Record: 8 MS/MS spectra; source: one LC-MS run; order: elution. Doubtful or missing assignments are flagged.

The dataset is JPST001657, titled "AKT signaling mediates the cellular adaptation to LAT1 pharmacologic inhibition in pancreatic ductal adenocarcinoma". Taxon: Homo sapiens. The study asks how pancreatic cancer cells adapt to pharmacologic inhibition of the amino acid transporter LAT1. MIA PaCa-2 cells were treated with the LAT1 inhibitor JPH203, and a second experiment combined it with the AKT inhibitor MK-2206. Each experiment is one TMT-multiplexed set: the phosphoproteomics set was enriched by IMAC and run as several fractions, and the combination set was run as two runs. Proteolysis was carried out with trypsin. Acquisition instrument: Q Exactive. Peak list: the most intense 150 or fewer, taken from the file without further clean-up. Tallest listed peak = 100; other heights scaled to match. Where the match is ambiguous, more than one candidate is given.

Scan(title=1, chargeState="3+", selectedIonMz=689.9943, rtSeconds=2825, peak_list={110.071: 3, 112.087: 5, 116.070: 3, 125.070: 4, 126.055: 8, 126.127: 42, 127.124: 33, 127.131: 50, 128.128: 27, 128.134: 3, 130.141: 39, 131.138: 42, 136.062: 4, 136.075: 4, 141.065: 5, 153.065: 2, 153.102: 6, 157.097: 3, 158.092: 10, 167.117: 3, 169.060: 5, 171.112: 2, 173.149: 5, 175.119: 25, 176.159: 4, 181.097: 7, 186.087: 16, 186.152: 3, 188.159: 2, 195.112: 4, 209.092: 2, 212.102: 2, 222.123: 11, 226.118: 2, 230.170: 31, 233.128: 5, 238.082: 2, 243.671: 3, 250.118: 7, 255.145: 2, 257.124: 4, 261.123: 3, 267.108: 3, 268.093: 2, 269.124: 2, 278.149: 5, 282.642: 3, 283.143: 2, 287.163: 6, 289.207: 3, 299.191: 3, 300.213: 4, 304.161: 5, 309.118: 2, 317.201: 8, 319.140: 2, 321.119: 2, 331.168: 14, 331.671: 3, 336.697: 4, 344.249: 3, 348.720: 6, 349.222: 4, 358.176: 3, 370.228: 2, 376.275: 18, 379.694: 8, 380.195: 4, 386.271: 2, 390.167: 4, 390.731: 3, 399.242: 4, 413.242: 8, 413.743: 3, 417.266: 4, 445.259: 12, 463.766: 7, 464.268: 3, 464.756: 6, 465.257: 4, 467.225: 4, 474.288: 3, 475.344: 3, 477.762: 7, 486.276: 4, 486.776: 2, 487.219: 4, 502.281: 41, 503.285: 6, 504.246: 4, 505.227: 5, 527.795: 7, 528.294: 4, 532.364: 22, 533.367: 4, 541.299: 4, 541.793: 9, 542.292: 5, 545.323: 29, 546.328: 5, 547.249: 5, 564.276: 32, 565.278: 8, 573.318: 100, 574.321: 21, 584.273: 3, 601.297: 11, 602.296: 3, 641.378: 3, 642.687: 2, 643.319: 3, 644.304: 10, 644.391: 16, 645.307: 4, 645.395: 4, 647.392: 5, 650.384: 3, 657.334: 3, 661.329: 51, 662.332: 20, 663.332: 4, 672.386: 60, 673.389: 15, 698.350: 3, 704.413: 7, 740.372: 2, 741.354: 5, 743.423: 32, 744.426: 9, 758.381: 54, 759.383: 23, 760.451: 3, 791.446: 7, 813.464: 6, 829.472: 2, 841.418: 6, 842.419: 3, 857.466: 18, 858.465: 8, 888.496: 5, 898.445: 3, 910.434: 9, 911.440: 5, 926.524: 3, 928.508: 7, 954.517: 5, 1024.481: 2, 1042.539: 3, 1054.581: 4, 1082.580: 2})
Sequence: (tmt)-SQGAVANANST(ph)PPPYER - probable, 90%; else (tmt)-SQGAVANANS(ph)TPPPYER - outside chance, 5%
The peaks do not settle the modification site.
Fragment assignments under the best match: 175.119 y1; 304.161 y2; 467.225 y3; 564.276 y4; 282.642 y4^2; 661.329 y5; 331.168 y5^2; 758.381 y6; 379.694 y6^2; 317.201 b1; 445.259 b2; 502.281 b3; 573.318 b4; 672.386 b5; 743.423 b6; 857.466 b7; 928.508 b8; 1042.539 b9; 158.092 y1-NH3; 547.249 y4-NH3; 643.319 y5-H2O; 644.304 y5-NH3; 740.372 y6-H2O; 741.354 y6-NH3; 841.418 y7-H3PO4; 289.207 a1; 417.266 a2; 474.288 a3; 545.323 a4; 644.391 a5; 829.472 a7; 657.334 p-H3PO4^3; 167.117 internal PP-CO; 171.112 internal AV; 186.087 internal QG; 195.112 internal PP; 233.128 internal PY-CO; 257.124 internal QGA; 261.123 internal PY; 358.176 internal PPY; 390.167 internal PYE; 487.219 internal PPYE; 584.273 internal PPPYE; 112.087 immonium R-NH3; 136.075 immonium Y; 230.170 tag ion; 126.127 reporter; 127.124 reporter; 127.131 reporter; 128.128 reporter; 128.134 reporter; 130.141 reporter; 131.138 reporter; 283.143 y4^2+i; 331.671 y5^2+i; 380.195 y6^2+i; 503.285 b3+i; 546.328 a4+i; 565.278 y4+i; 574.321 b4+i; 645.307 y5-NH3+i; 645.395 a5+i; 662.332 y5+i; 663.332 y5+2i; 673.389 b5+i; 744.426 b6+i; 759.383 y6+i; 842.419 y7-H3PO4+i; 858.465 b7+i

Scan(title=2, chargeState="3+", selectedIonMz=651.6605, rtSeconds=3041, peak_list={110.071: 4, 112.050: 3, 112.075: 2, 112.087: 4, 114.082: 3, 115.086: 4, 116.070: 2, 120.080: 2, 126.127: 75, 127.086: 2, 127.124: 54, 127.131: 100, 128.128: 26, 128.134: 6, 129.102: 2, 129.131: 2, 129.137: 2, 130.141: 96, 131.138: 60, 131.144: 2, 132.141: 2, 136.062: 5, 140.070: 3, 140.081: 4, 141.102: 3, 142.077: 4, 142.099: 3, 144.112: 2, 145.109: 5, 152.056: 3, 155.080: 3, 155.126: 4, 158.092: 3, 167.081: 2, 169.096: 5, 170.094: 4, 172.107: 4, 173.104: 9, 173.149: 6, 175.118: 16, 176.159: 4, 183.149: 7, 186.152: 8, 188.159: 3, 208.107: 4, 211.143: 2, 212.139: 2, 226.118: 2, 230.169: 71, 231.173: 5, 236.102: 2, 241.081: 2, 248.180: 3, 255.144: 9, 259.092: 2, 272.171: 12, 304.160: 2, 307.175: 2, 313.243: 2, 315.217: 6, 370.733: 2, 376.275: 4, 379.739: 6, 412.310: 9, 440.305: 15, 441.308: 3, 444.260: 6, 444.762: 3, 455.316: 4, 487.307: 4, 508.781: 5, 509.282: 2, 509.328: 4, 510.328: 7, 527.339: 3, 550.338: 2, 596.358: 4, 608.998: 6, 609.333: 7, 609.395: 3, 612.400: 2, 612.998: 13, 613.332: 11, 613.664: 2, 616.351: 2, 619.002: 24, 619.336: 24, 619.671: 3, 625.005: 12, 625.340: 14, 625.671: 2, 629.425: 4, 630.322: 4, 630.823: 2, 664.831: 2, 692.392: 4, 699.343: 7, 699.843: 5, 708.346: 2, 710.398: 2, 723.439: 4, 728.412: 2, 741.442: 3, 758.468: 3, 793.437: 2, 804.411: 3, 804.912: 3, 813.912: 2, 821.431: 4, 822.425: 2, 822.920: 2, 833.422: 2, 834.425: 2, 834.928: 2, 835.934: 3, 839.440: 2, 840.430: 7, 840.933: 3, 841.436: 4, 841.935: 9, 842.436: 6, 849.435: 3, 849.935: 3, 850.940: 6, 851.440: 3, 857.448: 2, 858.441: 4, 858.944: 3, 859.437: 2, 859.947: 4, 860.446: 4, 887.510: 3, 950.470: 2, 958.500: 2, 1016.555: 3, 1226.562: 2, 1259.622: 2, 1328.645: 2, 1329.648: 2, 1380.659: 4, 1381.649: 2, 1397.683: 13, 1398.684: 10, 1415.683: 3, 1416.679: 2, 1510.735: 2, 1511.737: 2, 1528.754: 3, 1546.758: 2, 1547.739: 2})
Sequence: (tmt)-PLSS(ph)GGEEEEK(tmt)PR - secure, 98%
Fragment assignments: 175.118 y1; 272.171 y2; 629.425 y3; 315.217 y3^2; 758.468 y4; 379.739 y4^2; 887.510 y5; 444.260 y5^2; 1016.555 y6; 508.781 y6^2; 630.322 y9^2; 440.305 b2; 527.339 b3; 158.092 y1-NH3; 255.144 y2-NH3; 612.400 y3-NH3; 741.442 y4-NH3; 370.733 y4-H2O^2; 664.831 y10-H3PO4^2; 1415.683 y11-H3PO4; 708.346 y11-H3PO4^2; 509.328 b3-H2O; 596.358 b4-H3PO4; 710.398 b6-H3PO4; 839.440 b7-H3PO4; 1226.562 b10-H3PO4; 412.310 a2; 619.002 p-H3PO4^3; 616.351 internal EEK(tmt); 112.087 immonium R-NH3; 230.169 tag ion; 126.127 reporter; 127.124 reporter; 127.131 reporter; 128.128 reporter; 128.134 reporter; 129.131 reporter; 129.137 reporter; 130.141 reporter; 131.138 reporter; 131.144 reporter; 132.141 reporter+i; 231.173 tag ion+i; 441.308 b2+i; 444.762 y5^2+i; 509.282 y6^2+i; 619.336 p-H3PO4^3+i; 619.671 p-H3PO4^3+2i; 630.823 y9^2+i; 1416.679 y11-H3PO4+i

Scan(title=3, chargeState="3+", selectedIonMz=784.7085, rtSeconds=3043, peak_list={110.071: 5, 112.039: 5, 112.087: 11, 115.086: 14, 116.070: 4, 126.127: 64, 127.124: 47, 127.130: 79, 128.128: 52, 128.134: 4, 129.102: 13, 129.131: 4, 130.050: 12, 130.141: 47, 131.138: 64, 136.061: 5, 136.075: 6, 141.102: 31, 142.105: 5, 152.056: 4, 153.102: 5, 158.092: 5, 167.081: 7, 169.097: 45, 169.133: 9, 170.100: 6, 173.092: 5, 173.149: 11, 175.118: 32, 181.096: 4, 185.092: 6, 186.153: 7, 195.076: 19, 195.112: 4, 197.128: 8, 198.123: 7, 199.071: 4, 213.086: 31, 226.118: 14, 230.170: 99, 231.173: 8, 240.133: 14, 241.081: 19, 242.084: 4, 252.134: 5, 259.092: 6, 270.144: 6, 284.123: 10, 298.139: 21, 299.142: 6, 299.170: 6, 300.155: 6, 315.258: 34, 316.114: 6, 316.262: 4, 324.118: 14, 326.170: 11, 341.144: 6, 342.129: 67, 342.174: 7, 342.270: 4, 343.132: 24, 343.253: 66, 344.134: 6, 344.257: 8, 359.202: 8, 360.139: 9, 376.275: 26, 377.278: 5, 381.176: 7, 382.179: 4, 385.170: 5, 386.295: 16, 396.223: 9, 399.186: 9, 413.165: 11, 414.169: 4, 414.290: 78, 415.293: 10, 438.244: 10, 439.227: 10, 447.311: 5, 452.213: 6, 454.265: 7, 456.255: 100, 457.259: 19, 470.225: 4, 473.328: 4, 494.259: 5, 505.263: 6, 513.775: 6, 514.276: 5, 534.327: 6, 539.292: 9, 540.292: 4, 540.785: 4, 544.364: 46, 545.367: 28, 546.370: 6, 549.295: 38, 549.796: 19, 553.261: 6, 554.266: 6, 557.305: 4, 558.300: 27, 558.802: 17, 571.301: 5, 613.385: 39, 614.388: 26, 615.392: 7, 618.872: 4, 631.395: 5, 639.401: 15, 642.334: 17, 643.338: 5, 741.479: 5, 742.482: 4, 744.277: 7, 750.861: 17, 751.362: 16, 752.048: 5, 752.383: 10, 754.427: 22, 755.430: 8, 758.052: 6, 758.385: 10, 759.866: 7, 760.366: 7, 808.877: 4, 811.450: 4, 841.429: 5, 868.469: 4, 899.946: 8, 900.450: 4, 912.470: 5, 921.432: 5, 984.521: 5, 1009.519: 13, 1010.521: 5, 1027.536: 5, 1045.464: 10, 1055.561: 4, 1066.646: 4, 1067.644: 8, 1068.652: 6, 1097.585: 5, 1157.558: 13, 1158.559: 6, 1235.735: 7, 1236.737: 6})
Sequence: (tmt)-LAPQN(deam)GGS(ph)SDAPAYRTPPSR - probable, 90%
Fragment assignments: 175.118 y1; 359.202 y3; 456.255 y4; 557.305 y5; 558.300 y10^2; 343.253 b1; 414.290 b2; 639.401 b4; 754.427 b5; 811.450 b6; 868.469 b7; 158.092 y1-NH3; 342.174 y3-NH3; 438.244 y4-H2O; 439.227 y4-NH3; 539.292 y5-H2O; 1027.536 y9-NH3; 513.775 y9-H2O^2; 1097.585 y10-H2O; 549.295 y10-H2O^2; 750.861 y15-H3PO4^2; 899.946 b16-H3PO4^2; 315.258 a1; 386.295 a2; 752.048 p-H3PO4^3; 240.133 internal APA; 284.123 internal DAP; 341.144 internal PQN(deam); 112.087 immonium R-NH3; 136.075 immonium Y; 230.170 tag ion; 126.127 reporter; 127.124 reporter; 127.130 reporter; 128.128 reporter; 128.134 reporter; 129.131 reporter; 130.141 reporter; 131.138 reporter; 231.173 tag ion+i; 316.262 a1+i; 344.257 b1+i; 415.293 b2+i; 457.259 y4+i; 514.276 y9-H2O^2+i; 540.292 y5-H2O+i; 549.796 y10-H2O^2+i; 558.802 y10^2+i; 751.362 y15-H3PO4^2+i; 752.383 p-H3PO4^3+i; 755.430 b5+i; 900.450 b16-H3PO4^2+i

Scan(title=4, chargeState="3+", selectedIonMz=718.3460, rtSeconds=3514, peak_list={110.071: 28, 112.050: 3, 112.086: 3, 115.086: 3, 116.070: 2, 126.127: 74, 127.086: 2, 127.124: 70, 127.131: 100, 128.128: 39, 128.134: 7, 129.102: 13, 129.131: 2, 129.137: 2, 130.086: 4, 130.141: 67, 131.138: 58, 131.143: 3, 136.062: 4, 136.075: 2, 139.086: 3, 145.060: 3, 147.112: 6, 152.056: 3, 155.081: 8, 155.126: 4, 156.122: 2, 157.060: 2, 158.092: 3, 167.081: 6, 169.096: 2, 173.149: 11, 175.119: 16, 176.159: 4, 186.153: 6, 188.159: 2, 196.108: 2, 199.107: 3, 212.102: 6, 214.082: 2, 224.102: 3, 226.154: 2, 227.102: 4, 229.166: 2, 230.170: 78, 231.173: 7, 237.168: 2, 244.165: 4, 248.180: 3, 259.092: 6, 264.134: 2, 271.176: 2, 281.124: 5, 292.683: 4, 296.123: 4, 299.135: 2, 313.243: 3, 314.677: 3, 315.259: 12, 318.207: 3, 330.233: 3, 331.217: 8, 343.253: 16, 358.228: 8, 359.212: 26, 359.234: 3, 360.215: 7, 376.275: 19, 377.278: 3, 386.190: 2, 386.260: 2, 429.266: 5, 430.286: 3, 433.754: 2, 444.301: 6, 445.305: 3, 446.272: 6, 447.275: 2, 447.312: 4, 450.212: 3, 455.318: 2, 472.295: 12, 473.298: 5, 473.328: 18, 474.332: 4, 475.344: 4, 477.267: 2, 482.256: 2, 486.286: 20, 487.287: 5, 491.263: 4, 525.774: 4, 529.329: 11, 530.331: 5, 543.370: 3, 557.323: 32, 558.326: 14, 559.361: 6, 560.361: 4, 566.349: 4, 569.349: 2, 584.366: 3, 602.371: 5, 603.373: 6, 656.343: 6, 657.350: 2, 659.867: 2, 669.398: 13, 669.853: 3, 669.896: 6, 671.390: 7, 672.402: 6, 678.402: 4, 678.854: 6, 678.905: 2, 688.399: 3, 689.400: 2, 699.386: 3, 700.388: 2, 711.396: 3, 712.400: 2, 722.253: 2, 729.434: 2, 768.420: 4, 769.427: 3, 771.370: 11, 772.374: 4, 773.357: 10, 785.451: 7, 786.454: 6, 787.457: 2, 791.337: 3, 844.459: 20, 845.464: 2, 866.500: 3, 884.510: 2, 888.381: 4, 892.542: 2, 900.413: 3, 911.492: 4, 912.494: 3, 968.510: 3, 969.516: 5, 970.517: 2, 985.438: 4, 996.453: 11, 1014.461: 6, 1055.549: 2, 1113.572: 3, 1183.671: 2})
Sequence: (tmt)-QAGAPGGSSGSGGS(ph)PELSALR selected as M+1 - probable, 95%
Fragment assignments: 175.119 y1; 446.272 y4; 559.361 y5; 688.399 y6; 785.451 y7; 358.228 b1; 429.266 b2; 486.286 b3; 557.323 b4; 711.396 b6; 768.420 b7; 158.092 y1-NH3; 271.176 y2-NH3; 911.492 y9-H3PO4; 968.510 y10-H3PO4; 1055.549 y11-H3PO4; 330.233 a1; 529.329 a4; 112.086 immonium R-NH3; 230.170 tag ion; 126.127 reporter; 127.124 reporter; 127.131 reporter; 128.128 reporter; 128.134 reporter; 129.131 reporter; 129.137 reporter; 130.141 reporter; 131.138 reporter; 131.143 reporter; 231.173 tag ion+i; 359.234 b1+i; 447.275 y4+i; 487.287 b3+i; 530.331 a4+i; 558.326 b4+i; 560.361 y5+i; 689.400 y6+i; 712.400 b6+i; 769.427 b7+i; 786.454 y7+i; 787.457 y7+2i; 912.494 y9-H3PO4+i; 969.516 y10-H3PO4+i; 970.517 y10-H3PO4+2i

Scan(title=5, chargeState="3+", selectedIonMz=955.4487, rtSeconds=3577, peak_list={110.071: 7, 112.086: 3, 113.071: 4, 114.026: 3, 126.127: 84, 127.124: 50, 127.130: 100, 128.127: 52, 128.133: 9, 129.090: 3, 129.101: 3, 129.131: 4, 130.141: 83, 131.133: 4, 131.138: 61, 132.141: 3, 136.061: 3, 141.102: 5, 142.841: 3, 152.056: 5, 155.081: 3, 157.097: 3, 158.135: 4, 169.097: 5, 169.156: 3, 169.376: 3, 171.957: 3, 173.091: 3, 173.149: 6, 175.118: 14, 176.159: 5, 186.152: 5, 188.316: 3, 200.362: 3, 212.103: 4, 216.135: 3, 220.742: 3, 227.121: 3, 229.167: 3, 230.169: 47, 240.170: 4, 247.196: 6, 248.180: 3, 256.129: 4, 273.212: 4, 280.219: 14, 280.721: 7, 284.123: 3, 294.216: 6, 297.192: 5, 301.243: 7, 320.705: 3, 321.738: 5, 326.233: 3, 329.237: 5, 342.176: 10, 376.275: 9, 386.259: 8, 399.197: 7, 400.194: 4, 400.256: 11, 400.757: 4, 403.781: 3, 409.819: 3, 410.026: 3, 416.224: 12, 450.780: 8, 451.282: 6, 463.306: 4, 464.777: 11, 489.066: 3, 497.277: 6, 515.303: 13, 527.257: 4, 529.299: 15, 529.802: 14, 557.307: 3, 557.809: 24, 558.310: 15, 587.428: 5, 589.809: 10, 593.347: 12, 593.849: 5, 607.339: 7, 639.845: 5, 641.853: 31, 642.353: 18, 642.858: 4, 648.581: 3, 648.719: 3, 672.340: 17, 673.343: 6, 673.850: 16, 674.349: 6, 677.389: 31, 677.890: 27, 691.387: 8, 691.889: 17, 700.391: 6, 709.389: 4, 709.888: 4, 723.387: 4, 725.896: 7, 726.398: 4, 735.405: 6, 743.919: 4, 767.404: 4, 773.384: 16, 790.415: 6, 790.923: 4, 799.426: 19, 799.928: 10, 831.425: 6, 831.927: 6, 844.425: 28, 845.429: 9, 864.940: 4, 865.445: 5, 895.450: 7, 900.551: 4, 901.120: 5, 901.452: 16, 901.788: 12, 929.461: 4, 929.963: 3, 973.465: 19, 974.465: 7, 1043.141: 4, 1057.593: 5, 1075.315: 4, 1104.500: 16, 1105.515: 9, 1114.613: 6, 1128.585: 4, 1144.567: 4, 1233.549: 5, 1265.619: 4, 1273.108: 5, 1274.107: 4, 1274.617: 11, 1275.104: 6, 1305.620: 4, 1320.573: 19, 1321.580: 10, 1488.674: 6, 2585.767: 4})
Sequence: (tmt)-K(tmt)M(ox)EEEGVS(ph)VSEMEATGAQGPSR selected as M+1 - secure, 99%
Fragment assignments: 175.118 y1; 416.224 y4; 672.340 y7; 773.384 y8; 844.425 y9; 973.465 y10; 1104.500 y11; 1233.549 y12; 1320.573 y13; 587.428 b1; 294.216 b1^2; 589.809 b6^2; 342.176 y3-NH3; 399.197 y4-NH3; 527.257 y5-NH3; 1488.674 y15-H3PO4; 1057.593 b5-CH4SO; 1114.613 b6-CH4SO; 673.850 b8-H3PO4^2; 723.387 b9-H3PO4^2; 831.425 b11-H3PO4^2; 112.086 immonium R-NH3; 230.169 tag ion; 126.127 reporter; 127.124 reporter; 127.130 reporter; 128.127 reporter; 128.133 reporter; 129.131 reporter; 130.141 reporter; 131.133 reporter; 131.138 reporter; 132.141 reporter+i; 673.343 y7+i; 674.349 b8-H3PO4^2+i; 831.927 b11-H3PO4^2+i; 845.429 y9+i; 974.465 y10+i; 1321.580 y13+i

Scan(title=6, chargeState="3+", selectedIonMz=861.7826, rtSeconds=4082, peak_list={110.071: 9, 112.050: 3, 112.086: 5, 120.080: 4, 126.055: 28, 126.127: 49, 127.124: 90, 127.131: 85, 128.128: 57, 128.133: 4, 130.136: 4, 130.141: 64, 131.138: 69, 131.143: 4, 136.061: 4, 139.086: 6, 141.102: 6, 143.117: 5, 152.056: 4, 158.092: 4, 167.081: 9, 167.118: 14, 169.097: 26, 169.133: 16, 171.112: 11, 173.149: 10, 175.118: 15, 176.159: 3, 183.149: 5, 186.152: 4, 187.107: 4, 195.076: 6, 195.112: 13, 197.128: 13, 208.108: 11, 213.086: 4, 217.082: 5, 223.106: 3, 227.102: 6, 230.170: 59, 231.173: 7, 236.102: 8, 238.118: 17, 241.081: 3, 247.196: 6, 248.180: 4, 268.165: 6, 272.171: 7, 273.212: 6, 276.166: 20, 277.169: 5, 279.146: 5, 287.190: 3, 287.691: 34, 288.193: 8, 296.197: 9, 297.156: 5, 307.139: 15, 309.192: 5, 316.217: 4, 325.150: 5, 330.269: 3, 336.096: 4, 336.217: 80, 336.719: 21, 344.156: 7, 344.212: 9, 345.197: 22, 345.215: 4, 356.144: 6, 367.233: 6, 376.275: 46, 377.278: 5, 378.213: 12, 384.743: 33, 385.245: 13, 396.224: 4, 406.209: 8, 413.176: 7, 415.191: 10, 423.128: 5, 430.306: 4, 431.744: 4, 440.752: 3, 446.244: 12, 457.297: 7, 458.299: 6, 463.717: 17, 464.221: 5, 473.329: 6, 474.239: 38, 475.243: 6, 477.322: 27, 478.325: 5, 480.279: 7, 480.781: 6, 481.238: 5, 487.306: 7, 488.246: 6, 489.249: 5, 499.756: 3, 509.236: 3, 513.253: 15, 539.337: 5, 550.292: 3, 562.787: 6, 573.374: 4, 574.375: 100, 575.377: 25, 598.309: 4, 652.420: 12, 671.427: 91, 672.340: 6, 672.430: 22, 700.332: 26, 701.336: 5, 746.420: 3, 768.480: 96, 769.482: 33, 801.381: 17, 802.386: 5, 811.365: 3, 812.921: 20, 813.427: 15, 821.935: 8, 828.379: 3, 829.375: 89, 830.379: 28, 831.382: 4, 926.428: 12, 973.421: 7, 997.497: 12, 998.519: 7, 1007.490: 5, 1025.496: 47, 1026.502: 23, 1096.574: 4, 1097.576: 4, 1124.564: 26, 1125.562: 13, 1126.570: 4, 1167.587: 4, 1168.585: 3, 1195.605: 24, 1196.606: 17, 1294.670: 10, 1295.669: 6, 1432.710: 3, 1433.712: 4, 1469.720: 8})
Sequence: (tmt)-DEPEEPVVAVSS(ph)PAVPPPTK(tmt) - favoured, 80%; else (tmt)-DEPEEPVVAVS(ph)SPAVPPPTK(tmt) - outside chance, 20%
The peaks do not settle the modification site.
Fragment assignments under the best match: 376.275 y1; 477.322 y2; 574.375 y3; 287.691 y3^2; 671.427 y4; 336.217 y4^2; 768.480 y5; 384.743 y5^2; 345.197 b1; 474.239 b2; 700.332 b4; 829.375 b5; 926.428 b6; 1025.496 b7; 1124.564 b8; 1195.605 b9; 1294.670 b10; 998.519 y17-NH3^2; 811.365 b5-H2O; 1007.490 b7-H2O; 446.244 a2; 672.340 a4; 801.381 a5; 997.497 a7; 1096.574 a8; 141.102 internal PA-CO; 143.117 internal VA-CO; 167.118 internal PP-CO; 169.097 internal PA; 169.133 internal PV-CO; 171.112 internal VA; 187.107 internal VS; 195.112 internal PP; 197.128 internal PV; 227.102 internal EP; 268.165 internal PAV; 296.197 internal PVV; 336.096 internal S(ph)PA; 356.144 internal EPE; 367.233 internal PVVA; 423.128 internal SS(ph)PA; 230.170 tag ion; 126.127 reporter; 127.124 reporter; 127.131 reporter; 128.128 reporter; 128.133 reporter; 130.136 reporter; 130.141 reporter; 131.138 reporter; 131.143 reporter; 231.173 tag ion+i; 288.193 y3^2+i; 336.719 y4^2+i; 377.278 y1+i; 385.245 y5^2+i; 475.243 b2+i; 478.325 y2+i; 575.377 y3+i; 672.430 y4+i; 701.336 b4+i; 769.482 y5+i; 802.386 a5+i; 830.379 b5+i; 831.382 b5+2i; 1026.502 b7+i; 1097.576 a8+i; 1125.562 b8+i; 1126.570 b8+2i; 1196.606 b9+i; 1295.669 b10+i

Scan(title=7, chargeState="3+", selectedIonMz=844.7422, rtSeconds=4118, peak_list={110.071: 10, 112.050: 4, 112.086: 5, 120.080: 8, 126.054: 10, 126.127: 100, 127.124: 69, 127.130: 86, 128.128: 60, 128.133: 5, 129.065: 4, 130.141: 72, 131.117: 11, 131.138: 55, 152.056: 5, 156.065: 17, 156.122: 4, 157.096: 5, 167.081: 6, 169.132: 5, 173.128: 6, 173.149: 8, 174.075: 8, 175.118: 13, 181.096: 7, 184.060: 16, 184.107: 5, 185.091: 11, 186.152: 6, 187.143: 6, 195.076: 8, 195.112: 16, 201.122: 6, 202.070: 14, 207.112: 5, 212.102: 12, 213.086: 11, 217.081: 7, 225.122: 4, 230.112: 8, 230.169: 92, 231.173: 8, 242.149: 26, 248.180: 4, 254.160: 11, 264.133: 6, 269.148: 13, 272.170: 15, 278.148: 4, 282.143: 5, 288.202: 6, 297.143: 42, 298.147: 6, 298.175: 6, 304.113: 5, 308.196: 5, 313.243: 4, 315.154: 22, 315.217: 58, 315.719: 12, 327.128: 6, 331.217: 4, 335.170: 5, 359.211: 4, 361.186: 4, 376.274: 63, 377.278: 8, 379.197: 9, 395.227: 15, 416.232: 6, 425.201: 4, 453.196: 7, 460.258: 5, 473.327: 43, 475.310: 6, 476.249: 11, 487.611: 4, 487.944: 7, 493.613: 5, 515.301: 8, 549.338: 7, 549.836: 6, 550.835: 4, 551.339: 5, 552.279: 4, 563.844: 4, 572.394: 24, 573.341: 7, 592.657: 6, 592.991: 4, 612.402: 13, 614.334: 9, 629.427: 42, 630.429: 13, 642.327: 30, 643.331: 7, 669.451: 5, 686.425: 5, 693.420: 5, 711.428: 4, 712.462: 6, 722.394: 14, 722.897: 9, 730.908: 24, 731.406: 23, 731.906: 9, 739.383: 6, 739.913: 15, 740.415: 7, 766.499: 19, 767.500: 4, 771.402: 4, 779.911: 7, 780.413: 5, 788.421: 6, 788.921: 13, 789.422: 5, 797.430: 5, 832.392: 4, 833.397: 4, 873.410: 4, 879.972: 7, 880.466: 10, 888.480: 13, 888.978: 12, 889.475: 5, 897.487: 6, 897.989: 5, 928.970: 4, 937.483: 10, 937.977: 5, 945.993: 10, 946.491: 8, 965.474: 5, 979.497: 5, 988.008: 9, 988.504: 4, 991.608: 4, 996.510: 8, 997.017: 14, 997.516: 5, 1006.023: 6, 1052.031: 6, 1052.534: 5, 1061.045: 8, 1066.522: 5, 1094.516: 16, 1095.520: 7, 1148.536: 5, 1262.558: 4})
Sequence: none found

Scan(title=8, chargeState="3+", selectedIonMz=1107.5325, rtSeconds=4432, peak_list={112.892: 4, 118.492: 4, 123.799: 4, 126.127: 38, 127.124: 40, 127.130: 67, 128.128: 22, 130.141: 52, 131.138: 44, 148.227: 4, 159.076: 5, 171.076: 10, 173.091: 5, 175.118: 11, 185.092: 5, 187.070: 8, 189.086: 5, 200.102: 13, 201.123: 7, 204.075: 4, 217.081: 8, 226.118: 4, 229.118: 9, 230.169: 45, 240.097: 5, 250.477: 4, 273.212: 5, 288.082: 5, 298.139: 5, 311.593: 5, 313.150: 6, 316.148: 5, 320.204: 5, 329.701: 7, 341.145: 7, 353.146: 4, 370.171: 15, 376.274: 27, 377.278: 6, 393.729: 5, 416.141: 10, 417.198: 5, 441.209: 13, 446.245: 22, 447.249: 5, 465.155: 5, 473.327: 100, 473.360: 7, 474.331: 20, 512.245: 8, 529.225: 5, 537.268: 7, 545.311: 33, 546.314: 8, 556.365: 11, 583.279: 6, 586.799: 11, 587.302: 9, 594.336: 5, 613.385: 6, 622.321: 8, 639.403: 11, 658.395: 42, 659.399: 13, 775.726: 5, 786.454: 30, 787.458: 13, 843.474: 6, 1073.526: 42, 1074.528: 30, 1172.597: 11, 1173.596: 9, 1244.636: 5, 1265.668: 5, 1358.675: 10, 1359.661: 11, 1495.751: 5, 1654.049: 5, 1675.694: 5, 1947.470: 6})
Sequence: (tmt)-TDVIQGDDVADATSEVEVSSTSETT(ph)PK(tmt) selected as M+1 - outside chance, 30%; else (tmt)-TDVIQGDDVADATS(ph)EVEVSSTSETTPK(tmt) selected as M+1 - outside chance, 25%; else (tmt)-TDVIQGDDVADAT(ph)SEVEVSSTSETTPK(tmt) selected as M+1 - outside chance, 20%
The peaks do not settle the modification site.
Fragment assignments under the best match: 376.274 y1; 473.327 y2; 446.245 b2; 545.311 b3; 658.395 b4; 786.454 b5; 843.474 b6; 1073.526 b8; 1172.597 b9; 556.365 y3-H3PO4; 393.729 y5-H3PO4^2; 159.076 internal AD-CO; 171.076 internal TS-H2O; 173.091 internal AT; 187.070 internal AD; 189.086 internal TS; 201.123 internal EV-CO; 217.081 internal SE; 229.118 internal EV; 288.082 internal GDD; 298.139 internal SEV-H2O; 316.148 internal SEV; 416.141 internal QGDD; 417.198 internal TSEV; 230.169 tag ion; 126.127 reporter; 127.124 reporter; 127.130 reporter; 128.128 reporter; 130.141 reporter; 131.138 reporter; 377.278 y1+i; 447.249 b2+i; 474.331 y2+i; 546.314 b3+i; 659.399 b4+i; 787.458 b5+i; 1074.528 b8+i; 1173.596 b9+i